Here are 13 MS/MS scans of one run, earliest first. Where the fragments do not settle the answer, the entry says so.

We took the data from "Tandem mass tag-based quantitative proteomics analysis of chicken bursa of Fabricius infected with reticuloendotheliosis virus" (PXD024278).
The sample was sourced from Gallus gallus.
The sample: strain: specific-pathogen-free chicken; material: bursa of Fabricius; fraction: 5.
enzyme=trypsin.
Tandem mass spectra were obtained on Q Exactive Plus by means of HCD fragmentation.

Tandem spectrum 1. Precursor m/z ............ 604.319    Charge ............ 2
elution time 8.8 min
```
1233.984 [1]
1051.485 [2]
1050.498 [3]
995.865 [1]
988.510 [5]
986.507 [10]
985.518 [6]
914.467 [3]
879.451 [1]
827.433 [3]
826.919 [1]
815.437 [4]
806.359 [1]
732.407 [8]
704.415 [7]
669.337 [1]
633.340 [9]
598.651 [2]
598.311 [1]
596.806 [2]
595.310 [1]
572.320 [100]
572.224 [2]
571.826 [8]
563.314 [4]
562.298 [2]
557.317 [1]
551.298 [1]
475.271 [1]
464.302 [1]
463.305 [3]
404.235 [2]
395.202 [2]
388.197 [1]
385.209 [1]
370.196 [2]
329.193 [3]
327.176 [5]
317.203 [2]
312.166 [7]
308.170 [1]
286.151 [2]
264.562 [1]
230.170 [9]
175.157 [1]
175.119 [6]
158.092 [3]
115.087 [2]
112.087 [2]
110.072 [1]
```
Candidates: {"[TMT6plex]-SSASAVM[Oxidation]PGR": "99%"}
Monoisotopic mass: 1206.6230 Da
Matched intensity: 66%
Bond coverage: 8 of 9
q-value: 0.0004
Fragment matches: {"parent-CH4SO²⁺": 572.320, "cleaved tag": 230.170, "b5": 633.340, "b6": 732.407, "y3-NH3": 312.166, "a6": 704.415, "y1": 175.119, "y9-CH4SO": 827.433, "y1-NH3": 158.092, "y3": 329.193, "b1": 317.203, "b2": 404.235, "immonium R-NH3": 112.087, "b4": 562.298, "b3": 475.271, "parent-H2O²⁺": 595.310, "b7": 879.451}

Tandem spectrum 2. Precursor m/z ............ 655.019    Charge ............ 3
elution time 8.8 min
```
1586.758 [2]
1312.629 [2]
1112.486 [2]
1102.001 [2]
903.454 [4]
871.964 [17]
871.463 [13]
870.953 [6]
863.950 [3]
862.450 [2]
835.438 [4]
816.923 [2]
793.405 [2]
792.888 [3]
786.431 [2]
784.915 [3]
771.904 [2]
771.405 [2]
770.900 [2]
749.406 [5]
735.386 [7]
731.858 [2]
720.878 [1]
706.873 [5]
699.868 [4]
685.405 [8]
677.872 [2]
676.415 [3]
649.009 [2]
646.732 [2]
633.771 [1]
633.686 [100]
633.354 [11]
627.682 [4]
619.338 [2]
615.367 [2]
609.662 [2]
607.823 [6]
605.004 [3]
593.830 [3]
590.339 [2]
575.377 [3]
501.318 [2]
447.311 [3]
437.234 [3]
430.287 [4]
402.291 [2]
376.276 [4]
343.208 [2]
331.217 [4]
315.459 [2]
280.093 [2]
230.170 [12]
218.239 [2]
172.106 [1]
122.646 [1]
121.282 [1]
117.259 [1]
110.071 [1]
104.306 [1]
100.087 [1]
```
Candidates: {"[TMT6plex]-TVAGGGNSQGRPEM[Oxidation]K[TMT6plex]": "90%"}
Monoisotopic mass: 1962.0359 Da
Matched intensity: 53%
Bond coverage: 8 of 14
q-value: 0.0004
Fragment matches: {"parent-CH4SO³⁺": 633.686, "cleaved tag": 230.170, "y4-CH4SO": 685.405, "b11²⁺": 607.823, "y4": 749.406, "b1": 331.217, "y12-CH4SO²⁺": 699.868, "b2": 430.287, "y1": 376.276, "b3": 501.318, "b5": 615.367, "a2": 402.291, "y12²⁺": 731.858, "y14²⁺": 816.923, "b7": 786.431, "parent-H2O³⁺": 649.009, "b13²⁺": 720.878}

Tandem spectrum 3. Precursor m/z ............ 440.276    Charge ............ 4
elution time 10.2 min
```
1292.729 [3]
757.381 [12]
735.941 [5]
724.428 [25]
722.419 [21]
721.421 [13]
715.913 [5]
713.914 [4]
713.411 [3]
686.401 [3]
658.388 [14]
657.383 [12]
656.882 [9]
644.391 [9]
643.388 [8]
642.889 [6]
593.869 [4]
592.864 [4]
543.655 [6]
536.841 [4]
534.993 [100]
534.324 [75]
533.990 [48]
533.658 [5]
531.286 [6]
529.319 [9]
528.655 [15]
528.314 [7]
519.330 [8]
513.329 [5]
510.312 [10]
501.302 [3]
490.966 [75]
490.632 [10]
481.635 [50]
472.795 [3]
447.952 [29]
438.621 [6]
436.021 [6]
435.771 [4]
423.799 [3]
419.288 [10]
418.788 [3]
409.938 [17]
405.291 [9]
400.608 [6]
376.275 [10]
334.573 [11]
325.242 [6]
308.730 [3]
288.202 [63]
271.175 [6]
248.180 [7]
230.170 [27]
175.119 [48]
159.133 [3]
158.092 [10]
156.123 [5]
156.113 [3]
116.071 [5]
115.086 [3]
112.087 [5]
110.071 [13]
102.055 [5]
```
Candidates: {"[TMT6plex]-GK[TMT6plex]K[TMT6plex]PENELR": "95%"}
Monoisotopic mass: 1757.0768 Da
Matched intensity: 37%
Bond coverage: 5 of 8
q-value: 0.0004
Fragment matches: {"b7³⁺": 490.966, "y2": 288.202, "y1": 175.119, "b6³⁺": 447.952, "cleaved tag": 230.170, "b5³⁺": 409.938, "b8³⁺": 528.655, "y6": 757.381, "b3³⁺": 334.573, "y1-NH3": 158.092, "y2-NH3": 271.175, "y4": 531.286, "parent-NH3⁴⁺": 436.021, "immonium R-NH3": 112.087, "immonium E": 102.055, "b7²⁺": 735.941, "parent-H2O⁴⁺": 435.771}

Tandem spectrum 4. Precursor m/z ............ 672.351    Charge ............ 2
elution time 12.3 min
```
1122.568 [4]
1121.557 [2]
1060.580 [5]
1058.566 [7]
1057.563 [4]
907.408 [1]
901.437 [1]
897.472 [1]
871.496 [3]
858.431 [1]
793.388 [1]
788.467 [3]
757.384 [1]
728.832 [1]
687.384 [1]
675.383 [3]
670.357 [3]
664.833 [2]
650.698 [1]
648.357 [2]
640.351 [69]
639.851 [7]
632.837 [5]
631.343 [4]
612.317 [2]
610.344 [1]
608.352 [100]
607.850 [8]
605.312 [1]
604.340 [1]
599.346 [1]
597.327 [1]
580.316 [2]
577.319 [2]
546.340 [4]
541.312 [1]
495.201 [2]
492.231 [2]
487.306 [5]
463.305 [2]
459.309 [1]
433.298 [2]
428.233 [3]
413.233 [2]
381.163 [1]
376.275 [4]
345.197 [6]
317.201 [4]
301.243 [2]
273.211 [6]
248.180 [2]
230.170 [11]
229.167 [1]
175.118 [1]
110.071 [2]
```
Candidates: {"[TMT6plex]-DM[Oxidation]IESM[Oxidation]K[TMT6plex]": "90%"}
Monoisotopic mass: 1342.6878 Da
Matched intensity: 37%
Bond coverage: 5 of 6
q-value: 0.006
Fragment matches: {"parent-CH4SO²⁺": 640.351, "cleaved tag": 230.170, "b1": 345.197, "y1": 376.275, "a1": 317.201, "y3-CH4SO": 546.340, "b4-CH4SO": 670.357, "b2-CH4SO": 428.233, "y5-CH4SO": 788.467, "y4-CH4SO": 675.383, "a3": 577.319, "b2": 492.231, "y3": 610.344, "b3": 605.312, "y2-CH4SO": 459.309}

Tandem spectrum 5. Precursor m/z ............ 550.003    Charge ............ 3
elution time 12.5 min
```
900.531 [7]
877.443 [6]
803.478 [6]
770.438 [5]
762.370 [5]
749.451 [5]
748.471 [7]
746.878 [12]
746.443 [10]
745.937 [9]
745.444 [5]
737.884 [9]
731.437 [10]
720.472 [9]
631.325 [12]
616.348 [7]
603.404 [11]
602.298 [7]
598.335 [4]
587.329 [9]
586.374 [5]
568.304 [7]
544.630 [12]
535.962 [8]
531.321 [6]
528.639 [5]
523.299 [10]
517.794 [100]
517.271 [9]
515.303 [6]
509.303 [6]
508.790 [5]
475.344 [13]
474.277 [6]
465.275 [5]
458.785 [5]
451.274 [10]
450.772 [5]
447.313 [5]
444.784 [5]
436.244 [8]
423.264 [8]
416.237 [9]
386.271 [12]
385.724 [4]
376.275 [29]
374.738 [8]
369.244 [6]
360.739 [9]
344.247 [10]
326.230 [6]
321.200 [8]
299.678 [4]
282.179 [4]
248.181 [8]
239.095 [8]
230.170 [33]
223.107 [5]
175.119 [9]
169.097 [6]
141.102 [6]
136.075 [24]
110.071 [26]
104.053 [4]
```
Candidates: {"[TMT6plex]-RPPPAPAEQVK[TMT6plex]": "99%"}
Monoisotopic mass: 1646.9874 Da
Matched intensity: 30%
Bond coverage: 7 of 10
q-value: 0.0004
Fragment matches: {"cleaved tag": 230.170, "y1": 376.275, "y2": 475.344, "b1": 386.271, "y3": 603.404, "b5-NH3": 731.437, "b8²⁺": 523.299, "b9²⁺": 587.329, "a5": 720.472, "b5²⁺": 374.738, "b6²⁺": 423.264, "b5": 748.471, "y6": 900.531, "y5": 803.478, "y3-NH3": 586.374, "b7²⁺": 458.785, "y6²⁺": 450.772, "b3-NH3²⁺": 282.179}

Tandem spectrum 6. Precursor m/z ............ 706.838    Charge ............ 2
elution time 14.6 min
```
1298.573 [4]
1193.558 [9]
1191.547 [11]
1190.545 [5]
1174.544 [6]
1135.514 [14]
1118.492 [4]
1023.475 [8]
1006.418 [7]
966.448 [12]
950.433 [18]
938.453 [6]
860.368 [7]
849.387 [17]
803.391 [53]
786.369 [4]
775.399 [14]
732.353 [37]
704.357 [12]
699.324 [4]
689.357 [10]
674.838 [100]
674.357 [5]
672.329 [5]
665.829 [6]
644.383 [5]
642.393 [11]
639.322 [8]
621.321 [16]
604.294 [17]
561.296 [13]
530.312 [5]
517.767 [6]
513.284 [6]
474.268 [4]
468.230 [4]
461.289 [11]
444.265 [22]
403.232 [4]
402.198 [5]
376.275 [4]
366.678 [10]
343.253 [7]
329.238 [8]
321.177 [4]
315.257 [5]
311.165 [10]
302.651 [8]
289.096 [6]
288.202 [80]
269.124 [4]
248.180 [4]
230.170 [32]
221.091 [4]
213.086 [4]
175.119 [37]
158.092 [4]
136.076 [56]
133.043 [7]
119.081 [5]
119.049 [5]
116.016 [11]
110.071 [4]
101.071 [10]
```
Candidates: {"[TMT6plex]-LAETM[Oxidation]SNMDR": "55%", "[TMT6plex]-LAETMSNM[Oxidation]DR": "35%"}
Fragment matches, taking the likeliest candidate: {"parent-CH4SO²⁺": 674.838, "y1": 175.119, "cleaved tag": 230.170, "b1": 343.253, "a1": 315.257, "b4": 644.383, "y1-NH3": 158.092}

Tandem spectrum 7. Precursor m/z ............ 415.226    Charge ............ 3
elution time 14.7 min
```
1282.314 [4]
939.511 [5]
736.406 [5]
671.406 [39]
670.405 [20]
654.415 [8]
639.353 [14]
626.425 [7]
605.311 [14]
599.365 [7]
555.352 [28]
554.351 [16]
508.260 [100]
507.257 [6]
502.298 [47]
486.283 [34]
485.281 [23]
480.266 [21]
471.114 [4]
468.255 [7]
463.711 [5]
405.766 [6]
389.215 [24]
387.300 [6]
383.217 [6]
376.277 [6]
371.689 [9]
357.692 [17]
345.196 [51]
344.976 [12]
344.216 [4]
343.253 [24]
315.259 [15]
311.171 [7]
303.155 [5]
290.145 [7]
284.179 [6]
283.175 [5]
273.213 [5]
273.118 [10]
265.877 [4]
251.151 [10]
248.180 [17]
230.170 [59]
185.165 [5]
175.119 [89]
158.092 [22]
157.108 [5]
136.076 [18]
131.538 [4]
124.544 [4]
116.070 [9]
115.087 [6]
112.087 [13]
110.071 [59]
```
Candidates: {"[TMT6plex]-DYPHLVDR": "99%"}
Monoisotopic mass: 1242.6560 Da
Matched intensity: 60%
Bond coverage: 7 of 7
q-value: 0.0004
Fragment matches: {"b2": 508.260, "y1": 175.119, "immonium H": 110.071, "cleaved tag": 230.170, "b1": 345.196, "y4": 502.298, "y3": 389.215, "y1-NH3": 158.092, "a2": 480.266, "immonium Y": 136.076, "y5": 639.353, "b3": 605.311, "immonium R-NH3": 112.087, "y2-NH3": 273.118, "int(HL)": 251.151, "b4²⁺": 371.689, "y2": 290.145, "y6": 736.406, "y1-H2O": 157.108}

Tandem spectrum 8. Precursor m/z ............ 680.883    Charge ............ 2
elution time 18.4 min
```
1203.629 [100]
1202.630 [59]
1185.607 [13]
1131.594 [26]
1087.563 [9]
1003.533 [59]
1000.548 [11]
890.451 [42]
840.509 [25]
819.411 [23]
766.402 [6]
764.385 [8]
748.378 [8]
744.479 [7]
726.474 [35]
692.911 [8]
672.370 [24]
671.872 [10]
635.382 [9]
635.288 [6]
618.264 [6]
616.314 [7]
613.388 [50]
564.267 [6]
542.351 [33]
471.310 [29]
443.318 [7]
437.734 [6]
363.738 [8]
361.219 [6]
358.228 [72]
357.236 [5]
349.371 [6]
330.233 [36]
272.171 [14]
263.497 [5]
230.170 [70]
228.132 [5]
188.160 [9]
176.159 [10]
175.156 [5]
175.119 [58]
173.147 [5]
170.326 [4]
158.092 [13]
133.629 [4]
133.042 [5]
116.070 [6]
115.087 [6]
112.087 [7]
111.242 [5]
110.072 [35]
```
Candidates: {"[TMT6plex]-QLAALNC[Carbamidomethyl]SVR": "99%"}
Monoisotopic mass: 1359.7496 Da
Matched intensity: 63%
Bond coverage: 9 of 9
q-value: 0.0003
Fragment matches: {"b1": 358.228, "cleaved tag": 230.170, "y9": 1003.533, "y1": 175.119, "b4": 613.388, "y8": 890.451, "a1": 330.233, "b5": 726.474, "b3": 542.351, "b2": 471.310, "b6": 840.509, "parent-NH3²⁺": 672.370, "y7": 819.411, "y1-NH3": 158.092, "b7": 1000.548, "parent-H2O²⁺": 671.872, "b8": 1087.563, "y6": 748.378, "immonium R-NH3": 112.087, "a2": 443.318, "y5": 635.288, "y3": 361.219, "y5-NH3": 618.264, "immonium C(cam)": 133.042, "int(LN)": 228.132}

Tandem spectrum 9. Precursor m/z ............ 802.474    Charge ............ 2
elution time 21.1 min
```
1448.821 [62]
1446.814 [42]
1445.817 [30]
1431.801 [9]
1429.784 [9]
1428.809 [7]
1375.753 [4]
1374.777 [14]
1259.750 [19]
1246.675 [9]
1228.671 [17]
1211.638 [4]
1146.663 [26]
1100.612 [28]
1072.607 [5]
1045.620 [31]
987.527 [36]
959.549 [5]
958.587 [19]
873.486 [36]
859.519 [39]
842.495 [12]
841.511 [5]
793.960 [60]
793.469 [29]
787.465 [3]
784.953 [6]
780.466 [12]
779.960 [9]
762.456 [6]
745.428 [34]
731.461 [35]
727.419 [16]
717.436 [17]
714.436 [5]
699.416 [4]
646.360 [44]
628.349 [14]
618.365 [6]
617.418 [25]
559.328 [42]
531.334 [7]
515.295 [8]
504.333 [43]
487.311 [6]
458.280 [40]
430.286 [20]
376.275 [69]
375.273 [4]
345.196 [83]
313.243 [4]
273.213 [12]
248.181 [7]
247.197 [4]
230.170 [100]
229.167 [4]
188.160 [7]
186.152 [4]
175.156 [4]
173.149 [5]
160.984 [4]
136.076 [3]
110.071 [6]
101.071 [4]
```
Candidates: {"[TMT6plex]-DLTSVQNLQK[TMT6plex]": "99%"}
Monoisotopic mass: 1602.9347 Da
Matched intensity: 75%
Bond coverage: 9 of 9
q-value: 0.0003
Fragment matches: {"cleaved tag": 230.170, "b1": 345.196, "y1": 376.275, "parent-NH3²⁺": 793.960, "b4": 646.360, "y2": 504.333, "b3": 559.328, "b2": 458.280, "y5": 859.519, "b6": 873.486, "b7": 987.527, "y4": 731.461, "b5": 745.428, "y7": 1045.620, "parent-H2O²⁺": 793.469, "b8": 1100.612, "y8": 1146.663, "y3": 617.418, "a2": 430.286, "y6": 958.587, "y9": 1259.750, "a5": 717.436, "b9": 1228.671, "b5-H2O": 727.419, "b4-H2O": 628.349, "y5-NH3": 842.495, "a3": 531.334, "y2-NH3": 487.311, "a4": 618.365, "y4-NH3": 714.436, "b9-NH3": 1211.638, "immonium Q": 101.071}

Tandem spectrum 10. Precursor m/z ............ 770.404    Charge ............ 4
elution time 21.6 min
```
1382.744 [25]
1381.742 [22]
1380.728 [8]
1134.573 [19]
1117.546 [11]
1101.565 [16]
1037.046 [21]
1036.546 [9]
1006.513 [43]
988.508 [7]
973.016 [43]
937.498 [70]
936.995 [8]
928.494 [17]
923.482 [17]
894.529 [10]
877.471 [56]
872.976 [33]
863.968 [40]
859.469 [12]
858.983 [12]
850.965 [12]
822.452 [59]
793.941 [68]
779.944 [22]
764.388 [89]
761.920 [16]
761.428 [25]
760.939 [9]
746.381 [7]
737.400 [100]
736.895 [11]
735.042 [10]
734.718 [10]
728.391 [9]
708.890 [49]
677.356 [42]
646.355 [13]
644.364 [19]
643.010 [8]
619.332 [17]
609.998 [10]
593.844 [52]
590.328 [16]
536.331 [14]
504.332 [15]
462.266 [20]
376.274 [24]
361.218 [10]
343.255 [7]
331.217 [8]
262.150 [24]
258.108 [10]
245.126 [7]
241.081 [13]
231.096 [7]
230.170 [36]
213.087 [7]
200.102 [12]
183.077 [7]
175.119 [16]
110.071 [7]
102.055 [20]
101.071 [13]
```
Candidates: {"[TMT6plex]-LQNK[TMT6plex]EDTEGLGTEAQELSSQTVSR": "99%"}
Monoisotopic mass: 3077.5882 Da
Matched intensity: 76%
Bond coverage: 20 of 23
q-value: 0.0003
Fragment matches: {"b9²⁺": 737.400, "y7": 764.388, "b13²⁺": 937.498, "b10²⁺": 793.941, "b11²⁺": 822.452, "y8": 877.471, "b6²⁺": 593.844, "b8²⁺": 708.890, "b14²⁺": 973.016, "y9": 1006.513, "y6": 677.356, "b12-H2O²⁺": 863.968, "cleaved tag": 230.170, "b12²⁺": 872.976, "y2": 262.150, "b15²⁺": 1037.046, "immonium E": 102.055, "y4": 462.266, "b7²⁺": 644.364, "y10": 1134.573, "b13-H2O²⁺": 928.494, "b16²⁺": 1101.565, "y5": 590.328, "y1": 175.119, "b5²⁺": 536.331, "immonium Q": 101.071, "int(AQ)": 200.102, "y8-H2O": 859.469, "y10-NH3": 1117.546, "int(QE)": 258.108, "y3": 361.218, "b9-H2O²⁺": 728.391, "b1": 343.255, "int(TE-H2O)": 213.087, "y7-H2O": 746.381, "y9-H2O": 988.508, "int(TE)": 231.096, "y2-NH3": 245.126}

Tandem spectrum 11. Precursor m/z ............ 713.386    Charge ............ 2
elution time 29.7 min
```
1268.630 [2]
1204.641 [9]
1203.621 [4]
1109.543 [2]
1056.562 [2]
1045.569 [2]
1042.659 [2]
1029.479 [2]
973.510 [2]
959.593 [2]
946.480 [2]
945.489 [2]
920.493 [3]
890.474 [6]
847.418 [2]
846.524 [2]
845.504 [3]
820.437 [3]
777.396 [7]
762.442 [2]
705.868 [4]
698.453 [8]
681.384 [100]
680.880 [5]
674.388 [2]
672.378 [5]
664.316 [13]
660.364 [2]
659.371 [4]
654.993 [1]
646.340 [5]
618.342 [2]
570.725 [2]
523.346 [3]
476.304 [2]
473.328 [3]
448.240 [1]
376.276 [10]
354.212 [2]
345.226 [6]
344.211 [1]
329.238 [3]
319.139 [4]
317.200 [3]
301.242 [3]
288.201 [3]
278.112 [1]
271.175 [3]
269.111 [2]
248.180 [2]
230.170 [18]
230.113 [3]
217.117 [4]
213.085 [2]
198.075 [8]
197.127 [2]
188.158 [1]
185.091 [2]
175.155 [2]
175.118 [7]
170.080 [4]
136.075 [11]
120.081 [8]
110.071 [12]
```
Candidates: {"[TMT6plex]-SMTDILTM[Oxidation]LR": "90%"}
Monoisotopic mass: 1424.7570 Da
Matched intensity: 50%
Bond coverage: 7 of 9
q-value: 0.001
Fragment matches: {"parent-CH4SO²⁺": 681.384, "cleaved tag": 230.170, "b4": 664.316, "y6-CH4SO": 698.453, "y1": 175.118, "b5": 777.396, "b6": 890.474, "y2": 288.201, "y2-NH3": 271.175, "b1": 317.200, "y9-CH4SO": 1045.569, "b7-H2O": 973.510, "y6": 762.442, "b2": 448.240}

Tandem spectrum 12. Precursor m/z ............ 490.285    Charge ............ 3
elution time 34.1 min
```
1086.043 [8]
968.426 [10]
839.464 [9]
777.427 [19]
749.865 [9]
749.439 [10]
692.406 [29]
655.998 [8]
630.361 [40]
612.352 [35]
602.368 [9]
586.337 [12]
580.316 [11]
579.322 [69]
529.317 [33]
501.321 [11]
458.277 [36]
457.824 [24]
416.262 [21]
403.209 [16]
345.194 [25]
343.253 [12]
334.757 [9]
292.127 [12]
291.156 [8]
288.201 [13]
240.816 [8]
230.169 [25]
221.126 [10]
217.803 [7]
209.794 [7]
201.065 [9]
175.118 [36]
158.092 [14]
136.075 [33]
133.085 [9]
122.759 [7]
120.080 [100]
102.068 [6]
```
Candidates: {"[TMT6plex]-DLATFLYQLR": "99%"}
Monoisotopic mass: 1467.8289 Da
Matched intensity: 75%
Bond coverage: 9 of 9
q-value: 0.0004
Fragment matches: {"immonium F": 120.080, "y4": 579.322, "b4": 630.361, "b2": 458.277, "y1": 175.118, "b4-H2O": 612.352, "immonium Y": 136.075, "b3": 529.317, "y5": 692.406, "b1": 345.194, "cleaved tag": 230.169, "y3": 416.262, "b5": 777.427, "y1-NH3": 158.092, "y2": 288.201, "int(YQ)": 292.127, "a3": 501.321, "a5": 749.439, "a4": 602.368, "y6": 839.464}

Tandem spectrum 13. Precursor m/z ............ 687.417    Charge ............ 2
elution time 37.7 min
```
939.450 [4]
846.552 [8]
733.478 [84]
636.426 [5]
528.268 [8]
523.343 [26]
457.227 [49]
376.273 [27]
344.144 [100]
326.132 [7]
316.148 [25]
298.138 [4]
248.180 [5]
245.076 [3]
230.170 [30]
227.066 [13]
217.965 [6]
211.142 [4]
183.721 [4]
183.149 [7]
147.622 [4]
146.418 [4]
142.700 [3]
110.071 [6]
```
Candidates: {"[Acetyl]-SDVLALPIFK[TMT6plex]": "99%"}
Monoisotopic mass: 1372.8169 Da
Matched intensity: 89%
Bond coverage: 8 of 9
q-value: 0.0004
Fragment matches: {"b3": 344.144, "y4": 733.478, "b4": 457.227, "cleaved tag": 230.170, "y1": 376.273, "y2": 523.343, "a3": 316.148, "b2-H2O": 227.066, "b5": 528.268, "int(LP-CO)": 183.149, "b3-H2O": 326.132, "y3": 636.426, "int(LP)": 211.142, "b2": 245.076}